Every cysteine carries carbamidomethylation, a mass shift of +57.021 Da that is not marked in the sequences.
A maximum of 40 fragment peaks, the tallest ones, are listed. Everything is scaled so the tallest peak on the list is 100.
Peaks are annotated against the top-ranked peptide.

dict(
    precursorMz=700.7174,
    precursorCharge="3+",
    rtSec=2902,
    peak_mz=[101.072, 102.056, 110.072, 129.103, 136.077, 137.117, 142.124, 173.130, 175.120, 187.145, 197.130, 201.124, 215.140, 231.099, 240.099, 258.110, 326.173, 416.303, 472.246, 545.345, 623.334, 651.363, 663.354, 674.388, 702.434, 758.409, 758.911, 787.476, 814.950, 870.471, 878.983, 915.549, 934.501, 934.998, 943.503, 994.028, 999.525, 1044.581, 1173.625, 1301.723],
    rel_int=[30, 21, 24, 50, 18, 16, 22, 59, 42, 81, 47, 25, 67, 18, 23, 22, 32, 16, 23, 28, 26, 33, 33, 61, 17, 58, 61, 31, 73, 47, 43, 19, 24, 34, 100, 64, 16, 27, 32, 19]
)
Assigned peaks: {"101.072": "Q immonium", "102.056": "E immonium", "175.120": "y1", "187.145": "a2", "197.130": "b2-H2O", "215.140": "b2", "231.099": "internal TE", "240.099": "internal EQ-H2O", "258.110": "internal EQ", "326.173": "b3-H2O", "416.303": "y3", "472.246": "b4", "545.345": "y4", "651.363": "y10++", "674.388": "y5", "758.409": "y12++", "758.911": "y12++ M+1", "787.476": "y6", "814.950": "y13++", "870.471": "y14-NH3++", "878.983": "y14++", "934.501": "y15-H2O++", "934.998": "y15-NH3++", "943.503": "y15++", "994.028": "y16++", "1044.581": "y8", "1173.625": "y9", "1301.723": "y10"}
Best match: LTEQLDVKEEQIEELKR - 0.99
Modifications: none | Calculated mass: 2099.1110 Da | Precursor error: +9.2 ppm | Share of listed intensity explained: 78% | Protein match: Thyroid receptor-interacting protein 11 (TRIP11, Q15643) | Species: Homo sapiens | Observed mass: 2099.130 Da | Order not shown by the fragments: D6-V7, E10-Q11, L15-K16

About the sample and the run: Sample species: Homo sapiens. The sample: extract: whole proteome; method: triplex SILAC (light/medium/heavy), basic reversed-phase fractionation, Q Exactive; silac mix: light DMSO, medium lenalidomide 1 uM, heavy lenalidomide 10 uM; fraction: 18. Proteolytic enzyme: trypsin. The spectra were recorded with HCD fragmentation.